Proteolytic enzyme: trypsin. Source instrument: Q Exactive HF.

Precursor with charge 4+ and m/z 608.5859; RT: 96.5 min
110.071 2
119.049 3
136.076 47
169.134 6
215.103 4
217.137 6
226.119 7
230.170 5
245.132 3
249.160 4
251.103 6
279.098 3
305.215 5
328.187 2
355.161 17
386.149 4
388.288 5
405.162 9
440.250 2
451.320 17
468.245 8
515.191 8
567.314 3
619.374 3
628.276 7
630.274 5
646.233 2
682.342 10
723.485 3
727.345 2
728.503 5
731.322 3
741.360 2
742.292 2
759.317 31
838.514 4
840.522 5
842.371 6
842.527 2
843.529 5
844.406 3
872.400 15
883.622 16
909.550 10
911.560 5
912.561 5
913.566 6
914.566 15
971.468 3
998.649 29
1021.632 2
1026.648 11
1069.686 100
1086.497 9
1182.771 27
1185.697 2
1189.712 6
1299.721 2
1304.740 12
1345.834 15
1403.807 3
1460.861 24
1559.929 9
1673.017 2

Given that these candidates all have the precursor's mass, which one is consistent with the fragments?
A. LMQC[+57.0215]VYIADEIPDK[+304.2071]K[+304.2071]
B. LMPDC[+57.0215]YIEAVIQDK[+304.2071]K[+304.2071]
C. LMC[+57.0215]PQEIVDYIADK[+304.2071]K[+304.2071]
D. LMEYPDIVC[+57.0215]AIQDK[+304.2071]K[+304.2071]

Pick C, LMC[+57.0215]PQEIVDYIADK[+304.2071]K[+304.2071]. b and y ion matches: 4 for A, 4 for B, 16 for C and 4 for D.

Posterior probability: 99%
Peak labels:
| m/z | ion |
|---|---|
| 451.320 | y1 |
| 883.622 | y2 |
| 998.649 | y3 |
| 1069.686 | y4 |
| 1182.771 | y5 |
| 1345.834 | y6 |
| 1460.861 | y7 |
| 1559.929 | y8 |
| 1673.017 | y9 |
| 245.132 | b2 |
| 405.162 | b3 |
| 630.274 | b5 |
| 759.317 | b6 |
| 872.400 | b7 |
| 971.468 | b8 |
| 1086.497 | b9 |
| 742.292 | b6-NH3 |
| 217.137 | a2 |
| 731.322 | a6 |
| 844.406 | a7 |
| 215.103 | int. VD |
| 226.119 | int. PQ |
| 251.103 | int. DY-CO |
| 279.098 | int. DY |
| 328.187 | int. IVD |
| 355.161 | int. PQE |
| 386.149 | int. C[+57.0215]PQ |
| 468.245 | int. PQEI |
| 515.191 | int. C[+57.0215]PQE |
| 567.314 | int. PQEIV |
| 619.374 | int. ADK[+304.2071] |
| 682.342 | int. PQEIVD |
| 136.076 | imm. Y |
| 305.215 | tag ion |